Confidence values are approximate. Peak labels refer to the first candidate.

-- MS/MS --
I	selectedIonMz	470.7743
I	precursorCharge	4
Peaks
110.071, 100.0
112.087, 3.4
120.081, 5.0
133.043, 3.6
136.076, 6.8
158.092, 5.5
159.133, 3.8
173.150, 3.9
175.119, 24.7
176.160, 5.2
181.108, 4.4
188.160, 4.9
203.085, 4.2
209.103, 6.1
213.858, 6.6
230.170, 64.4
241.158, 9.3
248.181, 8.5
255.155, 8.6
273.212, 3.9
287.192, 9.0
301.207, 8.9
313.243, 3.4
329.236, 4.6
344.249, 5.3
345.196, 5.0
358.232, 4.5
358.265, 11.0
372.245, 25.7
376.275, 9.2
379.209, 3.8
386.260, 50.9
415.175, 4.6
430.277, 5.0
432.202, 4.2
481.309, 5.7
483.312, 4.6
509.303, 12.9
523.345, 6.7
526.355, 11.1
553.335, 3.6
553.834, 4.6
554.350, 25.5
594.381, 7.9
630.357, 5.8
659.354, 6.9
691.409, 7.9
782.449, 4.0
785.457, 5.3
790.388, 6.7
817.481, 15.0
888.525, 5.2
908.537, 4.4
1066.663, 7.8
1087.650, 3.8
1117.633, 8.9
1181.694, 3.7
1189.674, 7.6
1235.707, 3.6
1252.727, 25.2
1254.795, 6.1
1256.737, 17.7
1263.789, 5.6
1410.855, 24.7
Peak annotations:
ion	m/z
y1 +R	175.119
y3 +PC[Carbamidomethyl]	432.202
y5 +VK[TMT6plex]	888.525
y8 +AMV	1189.674
b1 +[TMT6plex]-G	287.192
b2 +V	386.260
b3 +P	483.312
b4 +A	554.350
b5 +H	691.409
y1-NH3	158.092
y3-NH3	415.175
a2	358.265
a4	526.355
immonium H	110.071
immonium R-NH3	112.087
immonium C(cam)	133.043
cleaved tag	230.170
Match: [TMT6plex]-GVPAHAMVVK[TMT6plex]PC[Carbamidomethyl]R (confidence 99%)
Elemental formula: C77[13C]8H144N22[15N]2O19S2; Theoretical neutral mass: 1879.0690 Da; Mass error: -0.5 ppm; Explained intensity: 49%; Precursor neutral mass: 1879.068 Da; Order not shown by the fragments: A6-V8, V9-K10, P11-C12

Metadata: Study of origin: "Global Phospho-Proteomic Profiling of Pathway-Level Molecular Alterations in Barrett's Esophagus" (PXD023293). Sample from Homo sapiens. Recorded for this sample: material: esophageal biopsy; multiplexed: Barrett's esophagus, paired adjacent normal and non-Barrett's control biopsies. Protease: trypsin. The instrument in this experiment was Q Exactive HF-X. Fragment m/z values are singly charged equivalents where a charge could be assigned, and as recorded otherwise.